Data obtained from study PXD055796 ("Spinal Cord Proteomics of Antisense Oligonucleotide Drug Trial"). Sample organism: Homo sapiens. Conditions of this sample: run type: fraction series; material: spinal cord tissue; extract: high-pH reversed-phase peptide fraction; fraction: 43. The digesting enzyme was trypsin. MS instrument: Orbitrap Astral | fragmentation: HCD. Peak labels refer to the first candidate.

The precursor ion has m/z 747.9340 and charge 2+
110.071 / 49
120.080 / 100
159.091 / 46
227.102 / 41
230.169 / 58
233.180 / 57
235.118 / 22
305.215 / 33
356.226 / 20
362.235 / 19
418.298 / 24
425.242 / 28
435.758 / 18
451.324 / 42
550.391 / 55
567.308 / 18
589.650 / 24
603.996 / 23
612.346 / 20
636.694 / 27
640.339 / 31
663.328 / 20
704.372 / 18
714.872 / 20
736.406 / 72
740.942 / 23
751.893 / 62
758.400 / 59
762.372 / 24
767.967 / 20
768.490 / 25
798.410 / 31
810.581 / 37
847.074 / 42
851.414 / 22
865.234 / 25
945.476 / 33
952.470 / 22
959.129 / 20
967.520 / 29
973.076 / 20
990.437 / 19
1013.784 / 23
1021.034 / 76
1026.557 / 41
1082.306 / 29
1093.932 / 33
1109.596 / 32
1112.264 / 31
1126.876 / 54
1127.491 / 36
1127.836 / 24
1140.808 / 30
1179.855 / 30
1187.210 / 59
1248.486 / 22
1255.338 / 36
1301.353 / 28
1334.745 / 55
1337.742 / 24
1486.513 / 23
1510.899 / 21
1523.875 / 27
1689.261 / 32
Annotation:
m/z 451.324: y1
m/z 550.391: y2
m/z 768.490: y4
m/z 362.235: b1
m/z 640.339: b3
m/z 798.410: b5
m/z 945.476: b6
m/z 612.346: a3
m/z 120.080: imm. F
m/z 305.215: cleaved tag
Interpretation: [TMTpro]-GFMSAFVK[TMTpro]
Confidence: more likely than not
Alternative assignments: none
Observed mass: 1493.853 Da